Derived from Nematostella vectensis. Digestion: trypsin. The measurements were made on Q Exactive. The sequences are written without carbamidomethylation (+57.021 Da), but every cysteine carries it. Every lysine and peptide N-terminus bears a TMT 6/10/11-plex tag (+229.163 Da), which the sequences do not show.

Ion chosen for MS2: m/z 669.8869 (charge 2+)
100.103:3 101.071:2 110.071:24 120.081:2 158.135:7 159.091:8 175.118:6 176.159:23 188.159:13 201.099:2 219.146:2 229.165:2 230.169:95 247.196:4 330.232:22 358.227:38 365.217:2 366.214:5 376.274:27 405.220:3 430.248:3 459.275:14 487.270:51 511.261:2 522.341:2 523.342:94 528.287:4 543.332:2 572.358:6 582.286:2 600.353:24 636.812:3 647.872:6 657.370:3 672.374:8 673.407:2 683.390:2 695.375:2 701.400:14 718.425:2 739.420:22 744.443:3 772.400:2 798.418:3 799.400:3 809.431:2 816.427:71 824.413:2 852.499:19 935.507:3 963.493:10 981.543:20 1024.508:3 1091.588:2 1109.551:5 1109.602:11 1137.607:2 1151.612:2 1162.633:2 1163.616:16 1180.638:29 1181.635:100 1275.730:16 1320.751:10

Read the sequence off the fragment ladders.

The 2+ precursor ion, m/z 669.8869, has neutral mass 1337.759 Da.

y ladder, read from the C-terminal end, beginning with water plus a proton (19.018):
y1 376.274: +357.256 = K(+229.16)
y2 523.342: +147.068 = F
y4 739.420: +216.078 = a mass that would fit D + T, or E + S
y5 852.499: +113.079 = L/I
y6 981.543: +129.044 = E
Subtracting the last y ion from MH+: 357.22 = Q with the terminal +229.16

b ladder, read from the N-terminal end, beginning with a proton (1.007):
b1 358.227: +357.220 = Q with the terminal +229.16
b2 487.270: +129.043 = E
b3 600.353: +113.083 = L/I
b4 701.400: +101.047 = T
b5 816.427: +115.027 = D
b6 963.493: +147.066 = F
Interval from the last b ion to the full peptide (MH+ less H2O): 357.26 = K(+229.16)

Match = QELTDFK, mass (calc.) = 1337.760 Da. Telling L from I takes more than these masses.

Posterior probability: 0.99
Annotated peaks: imm Q = 101.071, imm F = 120.081, whole tag = 230.169, a1 = 330.232, b1 = 358.227, y1 = 376.274, a2 = 459.275, b2 = 487.270, y2 = 523.342, a3 = 572.358, b3 = 600.353, a4 = 673.407, b4-H2O = 683.390, b4 = 701.400, y4 = 739.420, b5-H2O = 798.418, b5-NH3 = 799.400, b5 = 816.427, y5 = 852.499, b6 = 963.493, y6 = 981.543